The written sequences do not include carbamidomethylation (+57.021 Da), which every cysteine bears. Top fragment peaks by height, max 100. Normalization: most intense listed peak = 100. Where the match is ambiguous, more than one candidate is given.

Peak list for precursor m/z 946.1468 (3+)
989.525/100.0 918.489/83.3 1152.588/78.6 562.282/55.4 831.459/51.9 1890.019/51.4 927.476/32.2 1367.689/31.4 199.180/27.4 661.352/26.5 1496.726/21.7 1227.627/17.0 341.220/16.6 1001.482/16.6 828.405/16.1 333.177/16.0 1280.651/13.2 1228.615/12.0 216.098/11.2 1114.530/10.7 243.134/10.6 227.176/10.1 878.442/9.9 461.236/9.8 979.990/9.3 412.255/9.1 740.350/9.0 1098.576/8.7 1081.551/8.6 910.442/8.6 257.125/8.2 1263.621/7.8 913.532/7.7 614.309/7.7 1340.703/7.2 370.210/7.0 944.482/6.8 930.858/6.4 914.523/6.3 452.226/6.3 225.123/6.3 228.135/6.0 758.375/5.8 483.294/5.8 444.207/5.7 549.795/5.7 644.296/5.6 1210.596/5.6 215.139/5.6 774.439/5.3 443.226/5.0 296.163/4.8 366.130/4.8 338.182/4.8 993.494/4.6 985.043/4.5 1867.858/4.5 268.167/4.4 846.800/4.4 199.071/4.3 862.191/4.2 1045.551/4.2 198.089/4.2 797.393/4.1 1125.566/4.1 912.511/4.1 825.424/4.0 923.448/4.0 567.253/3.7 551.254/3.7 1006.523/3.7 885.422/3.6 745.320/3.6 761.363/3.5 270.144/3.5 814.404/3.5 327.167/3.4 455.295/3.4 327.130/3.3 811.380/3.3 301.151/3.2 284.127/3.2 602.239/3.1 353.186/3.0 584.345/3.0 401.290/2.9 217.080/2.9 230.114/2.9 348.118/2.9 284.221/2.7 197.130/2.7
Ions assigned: none made
Interpretation: unknown

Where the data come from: The sample under study is from Pseudomonas aeruginosa BWHPSA046. Conditions of this sample: strain: PAO1; material: total cell lysate; extract: streptavidin enrichment of desthiobiotin-clicked proteins. The digest was prepared with trypsin. Measurements were performed with Q Exactive Plus as the instrument. Charge deconvolution was applied to those fragments whose charge was readable.